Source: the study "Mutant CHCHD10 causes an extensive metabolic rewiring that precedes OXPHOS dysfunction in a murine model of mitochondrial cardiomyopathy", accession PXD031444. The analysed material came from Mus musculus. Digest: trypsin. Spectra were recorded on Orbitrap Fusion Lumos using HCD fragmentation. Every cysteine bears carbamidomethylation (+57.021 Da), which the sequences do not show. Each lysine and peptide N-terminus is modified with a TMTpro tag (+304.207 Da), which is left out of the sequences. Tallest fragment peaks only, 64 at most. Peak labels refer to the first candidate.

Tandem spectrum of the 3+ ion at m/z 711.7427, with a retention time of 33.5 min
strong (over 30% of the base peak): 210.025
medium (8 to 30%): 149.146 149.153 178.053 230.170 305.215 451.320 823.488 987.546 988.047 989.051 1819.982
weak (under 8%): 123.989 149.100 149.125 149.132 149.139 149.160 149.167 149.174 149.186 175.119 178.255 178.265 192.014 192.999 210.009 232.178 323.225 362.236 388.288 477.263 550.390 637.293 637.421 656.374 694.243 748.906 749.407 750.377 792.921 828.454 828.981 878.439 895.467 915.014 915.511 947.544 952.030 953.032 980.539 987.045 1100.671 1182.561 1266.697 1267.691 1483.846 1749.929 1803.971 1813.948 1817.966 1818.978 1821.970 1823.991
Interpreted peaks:
| m/z | ion |
|---|---|
| 451.320 | y1 +K |
| 550.390 | y2 +V |
| 637.421 | y3 +S |
| 823.488 | y5 +GE |
| 828.981 | y9(2+) |
| 362.236 | b1 +G |
| 477.263 | b2 +D |
| 637.293 | b3 +C |
| 750.377 | b4 +L |
| 878.439 | b5 +Q |
| 748.906 | b8(2+) +KGE |
| 305.215 | whole tag |
| 749.407 | b8(2+) M+1 |
Plausible peptides: {"GDCLQKGESVK": "strong, 90%"}
Modified residues: only the fixed ones | Molecular formula: C73[13C]21H160N18[15N]6O28S | Theoretical neutral mass: 2132.2081 Da | Precursor mass error: -0.9 ppm | Explained intensity: 15% | Source protein: Cold shock domain-containing protein E1 (Csde1, Q91W50) | Protein positions: 643-653 | Protein's organism: Mus musculus | Precursor neutral mass: 2132.206 Da